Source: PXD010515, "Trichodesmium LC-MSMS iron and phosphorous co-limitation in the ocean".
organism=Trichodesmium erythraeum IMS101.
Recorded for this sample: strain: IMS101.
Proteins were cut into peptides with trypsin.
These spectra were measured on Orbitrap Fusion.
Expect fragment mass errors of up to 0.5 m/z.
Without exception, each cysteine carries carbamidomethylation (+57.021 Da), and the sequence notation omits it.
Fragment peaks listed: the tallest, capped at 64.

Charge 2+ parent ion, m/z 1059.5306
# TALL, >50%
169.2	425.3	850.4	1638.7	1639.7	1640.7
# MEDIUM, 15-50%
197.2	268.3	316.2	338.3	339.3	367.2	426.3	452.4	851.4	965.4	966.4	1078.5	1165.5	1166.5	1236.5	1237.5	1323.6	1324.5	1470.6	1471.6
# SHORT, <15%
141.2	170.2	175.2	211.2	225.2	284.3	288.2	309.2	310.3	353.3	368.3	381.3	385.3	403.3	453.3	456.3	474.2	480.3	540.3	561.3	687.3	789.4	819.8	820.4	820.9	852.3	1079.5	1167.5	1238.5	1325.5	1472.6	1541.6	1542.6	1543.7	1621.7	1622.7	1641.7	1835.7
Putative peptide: LGLPVPAFSASLDYFDSYR, secure, 99%
Modifications: none | Calculated mass: 2117.0470 Da | Bond coverage: 16 of 18 | Measured neutral mass: 2117.047 Da | Order taken from the database: L1-L3
Peak labels:
y1	175.2
y2	338.3
y3	425.3
y4	540.3
y5	687.3
y6	850.4
y7	965.4
y8	1078.5
y9	1165.5
y10	1236.5
y11	1323.6
y12	1470.6
y13	1541.6
y14	1638.7
y14(2+)	820.4
b3	284.3
b4	381.3
b5	480.3
y14-NH3	1621.7
a4	353.3
a5	452.4
y3 13C	426.3
y6 13C	851.4
y7 13C	966.4
y8 13C	1079.5
y9 13C	1166.5
y10 13C	1237.5
y11 13C	1324.5
y12 13C	1471.6
y14-NH3 13C	1622.7
y14 13C	1639.7